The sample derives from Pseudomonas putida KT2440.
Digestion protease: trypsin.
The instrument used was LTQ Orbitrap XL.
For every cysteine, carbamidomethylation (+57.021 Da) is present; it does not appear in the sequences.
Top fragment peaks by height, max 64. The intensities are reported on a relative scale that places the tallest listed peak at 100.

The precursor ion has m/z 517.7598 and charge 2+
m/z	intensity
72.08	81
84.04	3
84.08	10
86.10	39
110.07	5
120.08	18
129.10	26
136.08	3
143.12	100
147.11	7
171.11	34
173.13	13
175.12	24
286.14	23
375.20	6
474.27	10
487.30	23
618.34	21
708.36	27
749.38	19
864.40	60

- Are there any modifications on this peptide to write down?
  Modifications to report: none.

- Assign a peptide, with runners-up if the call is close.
  AVDMMIQAR
Confidence: 99%

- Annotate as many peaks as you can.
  {"72.08": "imm. V", "84.04": "imm. Q-NH3", "86.10": "imm. L/I", "143.12": "a2", "171.11": "b2", "175.12": "y1", "286.14": "b3", "375.20": "y6²⁺", "487.30": "y4", "618.34": "y5", "749.38": "y6", "864.40": "y7"}

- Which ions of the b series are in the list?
  b2 and b3.